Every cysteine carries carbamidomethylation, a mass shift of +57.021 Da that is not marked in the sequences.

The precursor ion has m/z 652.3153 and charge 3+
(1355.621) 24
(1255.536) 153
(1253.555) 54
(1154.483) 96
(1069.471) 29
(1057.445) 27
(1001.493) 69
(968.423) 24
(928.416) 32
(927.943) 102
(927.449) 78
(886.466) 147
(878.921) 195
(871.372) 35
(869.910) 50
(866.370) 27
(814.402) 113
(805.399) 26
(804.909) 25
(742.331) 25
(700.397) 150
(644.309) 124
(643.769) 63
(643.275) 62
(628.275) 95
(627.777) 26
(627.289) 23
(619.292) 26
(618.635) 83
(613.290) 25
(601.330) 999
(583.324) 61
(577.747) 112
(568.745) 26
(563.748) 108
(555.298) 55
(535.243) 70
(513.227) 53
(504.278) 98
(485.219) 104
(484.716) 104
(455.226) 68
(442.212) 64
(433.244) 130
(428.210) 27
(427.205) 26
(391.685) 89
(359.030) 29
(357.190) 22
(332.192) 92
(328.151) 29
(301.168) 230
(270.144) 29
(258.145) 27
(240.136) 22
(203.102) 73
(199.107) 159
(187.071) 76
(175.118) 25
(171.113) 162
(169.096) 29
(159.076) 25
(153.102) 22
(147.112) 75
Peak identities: y1 at 147.11, int(TG) at 159.08, int(PA) at 169.10, a2 at 171.11, int(AD) at 187.07, b2 at 199.11, y2-NH3 at 258.15, int(PAT) at 270.14, y6^2 at 301.17, b3 at 328.15, y3 at 332.19, int(EAR) at 357.19, y4 at 433.24, b8^2 at 442.21, int(PATGQ) at 455.23, y5 at 504.28, b10^2 at 535.24, b5 at 555.30, b11^2 at 563.75, y6-H2O at 583.32, y6 at 601.33, y18^3 at 618.64, b12^2 at 628.28, y7 at 700.40, y16-H2O^2 at 805.40, y16^2 at 814.40, b8-NH3 at 866.37, y17-H2O^2 at 869.91, y17^2 at 878.92, y9 at 886.47, y18^2 at 927.45, y18^2+i at 927.94, y10 at 1001.49, b10 at 1069.47, b12 at 1255.54
Potential peptides: {"TPEARPACADGEVPATGQK": 0.99}
Share of listed intensity explained: 74%
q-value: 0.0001

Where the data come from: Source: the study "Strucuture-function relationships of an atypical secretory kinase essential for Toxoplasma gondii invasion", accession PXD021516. The biological material was derived from Toxoplasma gondii GT1. The protease here was trypsin. Note that the instrument was Q Exactive Plus.